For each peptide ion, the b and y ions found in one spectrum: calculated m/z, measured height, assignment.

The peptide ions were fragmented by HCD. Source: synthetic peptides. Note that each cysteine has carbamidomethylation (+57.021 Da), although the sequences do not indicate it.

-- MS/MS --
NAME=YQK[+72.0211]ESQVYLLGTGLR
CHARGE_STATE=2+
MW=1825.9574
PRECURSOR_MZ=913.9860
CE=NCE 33
  peak_mz abundance     label
  175.119        20        y1
  288.203         2        y2
  292.129        32        b2
  345.224        12        y3
  446.272        11        y4
  492.245        43        b3
  503.294        56        y5
  616.378        35        y6
  621.288         9        b4
  708.320         3        b5
  729.462        35        y7
  836.378         3        b6
  892.525        88        y8
  935.447         3        b7
  991.594        52        y9
 1119.652        34       y10
 1206.684       100       y11
 1335.727        79       y12
 1535.843        69       y13

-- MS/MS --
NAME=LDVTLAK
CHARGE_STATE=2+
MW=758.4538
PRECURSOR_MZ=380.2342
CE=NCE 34
  peak_mz abundance     label
  147.113        46        y1
  218.150       100        y2
  229.118        32        b2
  328.187         2        b3
  331.234        48        y3
  429.234        13        b4
  432.282        59        y4
  531.350        44        y5
  646.377        58        y6

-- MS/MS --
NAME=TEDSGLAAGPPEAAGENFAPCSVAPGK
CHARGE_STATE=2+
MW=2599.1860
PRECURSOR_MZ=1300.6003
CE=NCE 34
  peak_mz abundance     label
  147.113         8        y1
  204.134        19        y2
  301.187       100        y3
  346.124        13        b3
  372.224        51        y4
  490.178        14        b5
  815.408        58        y8
  886.445        13        y9
 1147.556        11       y11
 1333.620        10       y13

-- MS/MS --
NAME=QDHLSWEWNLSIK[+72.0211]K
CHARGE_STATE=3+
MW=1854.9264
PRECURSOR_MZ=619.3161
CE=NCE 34
  peak_mz abundance     label
  147.113       100        y1
  191.079        69      b3^2
  347.229        43        y2
  460.313        11        y3
  547.345        32        y4
  598.760        90      b9^2
  655.302        15     b10^2
  660.429         9        y5
  698.818        11     b11^2
  767.347        14        b6
  774.472        16        y6
  896.390        30        b7

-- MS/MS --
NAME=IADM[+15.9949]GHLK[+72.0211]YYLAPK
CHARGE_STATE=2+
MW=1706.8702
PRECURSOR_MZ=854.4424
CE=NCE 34
  peak_mz abundance     label
  147.113        20        y1
  185.128         3        b2
  244.166       100        y2
  300.155         7        b3
  315.203        23        y3
  428.287         4        y4
  447.191         1        b4
  477.739         4      b8^2
  559.271         3      b9^2
  591.350         5        y5
  602.840         3      y9^2
  631.351         2     y10^2
  641.271         8        b6
  704.868         2     y11^2
  754.355         6        b7
  754.413         4        y6
  762.382         2     y12^2
  954.471         9        b8
 1067.614         5        y8
 1117.535        14        b9
 1204.672         3        y9
 1261.694         3       y10
 1280.598        15       b10
 1393.682         5       b11
 1464.719        11       b12

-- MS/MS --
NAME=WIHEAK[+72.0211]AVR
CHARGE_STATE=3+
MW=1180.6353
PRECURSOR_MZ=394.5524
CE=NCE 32
  peak_mz abundance     label
  175.119        43        y1
  273.174        13      y4^2
  274.187        28        y2
  283.640         1      b4^2
  308.692         3      y5^2
  345.224       100        y3
  419.216         1      b6^2
  437.230         6        b3
  441.743        67      y7^2
  498.285        29      y8^2
  504.269         1      b8^2
  545.341        30        y4
  566.272         3        b4
  616.378        22        y5
  637.309        30        b5
  745.420        46        y6
  837.425         1        b6
  882.479         2        y7

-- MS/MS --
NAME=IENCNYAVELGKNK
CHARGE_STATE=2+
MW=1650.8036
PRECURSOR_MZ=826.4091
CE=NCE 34
  peak_mz abundance     label
  147.113        37        y1
  243.134        19        b2
  261.156         3        y2
  357.177        11        b3
  517.208        13        b4
  631.250        10        b5
  794.314        23        b6
  858.504         7        y8
  865.351        13        b7
  964.419        13        b8
 1093.462        15        b9
 1409.684       100       y12

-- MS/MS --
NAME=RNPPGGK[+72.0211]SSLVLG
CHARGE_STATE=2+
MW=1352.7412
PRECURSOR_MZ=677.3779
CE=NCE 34
  peak_mz abundance     label
  189.123        40        y2
  271.151        32        b2
  288.192         4        y3
  368.204         6        b3
  390.212        50      b7^2
  433.728        27      b8^2
  477.244        15      b9^2
  522.278         6        b5
  533.786        27     b10^2
  579.300         7        b6
  583.320        34     b11^2
  639.862         6     b12^2
  779.416        25        b7
  866.448        15        b8
  953.480        63        b9
 1066.564       100       b10
 1083.604         7       y11
 1165.632        87       b11

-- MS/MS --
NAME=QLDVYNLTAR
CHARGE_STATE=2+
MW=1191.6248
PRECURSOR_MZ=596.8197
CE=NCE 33
  peak_mz abundance     label
  175.119        17        y1
  242.150         7        b2
  246.156         6        y2
  347.204        13        y3
  357.177         7        b3
  369.201         1      y6^2
  456.245         1        b4
  460.288        15        y4
  574.331        44        y5
  737.394        93        y6
  836.462        32        y7
  846.436         1        b7
  951.489       100        y8
 1064.573        12        y9

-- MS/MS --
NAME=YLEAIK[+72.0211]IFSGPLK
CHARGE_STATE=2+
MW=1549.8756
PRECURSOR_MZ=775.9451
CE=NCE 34
  peak_mz abundance     label
  147.113        24        y1
  260.197         6        y2
  277.155        89        b2
  357.250        29        y3
  406.197        34        b3
  414.271        49        y4
  477.234        41        b4
  481.289         5      y8^2
  501.303        57        y5
  537.832         6      y9^2
  648.372        91        y6
  761.456        69        y7
  961.572       100        y8
 1074.656        53        y9
 1145.693        56       y10
 1274.735        64       y11